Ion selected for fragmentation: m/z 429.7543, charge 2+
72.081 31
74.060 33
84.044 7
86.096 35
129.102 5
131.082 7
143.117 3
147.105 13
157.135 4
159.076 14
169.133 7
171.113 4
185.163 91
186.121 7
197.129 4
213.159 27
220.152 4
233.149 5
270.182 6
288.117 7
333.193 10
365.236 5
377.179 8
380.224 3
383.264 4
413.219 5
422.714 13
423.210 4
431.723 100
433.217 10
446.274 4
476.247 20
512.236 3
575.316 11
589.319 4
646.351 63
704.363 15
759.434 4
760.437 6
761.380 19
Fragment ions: {"377.179": "y3+", "476.247": "y4+", "589.319": "y5+", "646.351": "y6+", "759.434": "y7+", "380.224": "y7++", "213.159": "b2+", "270.182": "b3+", "383.264": "b4+", "185.163": "a2+", "143.117": "int(IG-CO)", "171.113": "int(IG)", "72.081": "V immonium", "86.096": "L/I immonium"}
Interpretation: VIGIVSDR
Confidence in the match: 0.99
Lower-ranked matches: -
Elemental formula: C37H67N11O12 | Theoretical neutral mass: 857.4971 Da | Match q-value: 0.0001 | Protein match: CBS domain containing membrane protein (MEALZ_3531, G4SVV8) | Protein positions: 43-50 | Species: Methylotuvimicrobium alcaliphilum | Order not fixed by the main ion series: S6-R8

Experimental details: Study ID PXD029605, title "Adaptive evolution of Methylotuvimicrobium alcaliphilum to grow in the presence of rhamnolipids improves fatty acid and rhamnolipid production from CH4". The sample originates from Methylotuvimicrobium alcaliphilum 20Z. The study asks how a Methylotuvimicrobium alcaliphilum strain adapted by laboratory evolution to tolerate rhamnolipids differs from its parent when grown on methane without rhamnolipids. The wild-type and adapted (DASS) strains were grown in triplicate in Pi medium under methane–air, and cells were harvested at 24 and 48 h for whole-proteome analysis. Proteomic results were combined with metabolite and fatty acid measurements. Batch cultures in 10 ml Pi medium (3% NaCl) under methane:air at 30°C; cells harvested at 24 and 48 h, stored at −80°C; whole-proteome digestion and LC-MS/MS per published protocol; label-free NSAF quantification. Sample details: material: cells; medium: Pi medium with methane. The digestion used trypsin. Instrument: 6550 iFunnel Q-TOF LC/MS.